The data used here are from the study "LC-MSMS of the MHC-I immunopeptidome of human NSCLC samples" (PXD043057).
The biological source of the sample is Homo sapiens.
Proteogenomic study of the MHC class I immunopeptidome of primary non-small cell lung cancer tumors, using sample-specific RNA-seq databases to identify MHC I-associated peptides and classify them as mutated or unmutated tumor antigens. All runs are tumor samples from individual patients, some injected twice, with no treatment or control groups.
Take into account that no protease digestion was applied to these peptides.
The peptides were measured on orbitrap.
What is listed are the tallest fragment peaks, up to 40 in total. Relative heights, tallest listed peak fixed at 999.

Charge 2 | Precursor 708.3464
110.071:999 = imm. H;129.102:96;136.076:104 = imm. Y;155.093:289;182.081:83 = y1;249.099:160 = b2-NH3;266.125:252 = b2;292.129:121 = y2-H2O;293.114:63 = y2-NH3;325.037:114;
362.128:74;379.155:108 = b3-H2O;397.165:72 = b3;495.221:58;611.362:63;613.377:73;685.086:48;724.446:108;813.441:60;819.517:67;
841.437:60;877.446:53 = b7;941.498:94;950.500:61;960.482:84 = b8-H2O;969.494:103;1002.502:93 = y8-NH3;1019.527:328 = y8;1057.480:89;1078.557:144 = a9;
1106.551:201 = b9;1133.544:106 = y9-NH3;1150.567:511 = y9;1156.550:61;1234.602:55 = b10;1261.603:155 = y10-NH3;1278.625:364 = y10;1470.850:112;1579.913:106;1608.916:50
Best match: HQMPRVQTQQY, confident
Modifications: none
Chemical formula: C60H94N20O18S
Calculated monoisotopic mass: 1414.6776 Da
Precursor mass error: +0.5 ppm
Share of listed intensity explained: 69%
Bond coverage: 6 of 10
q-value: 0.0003
Protein's organism: Homo sapiens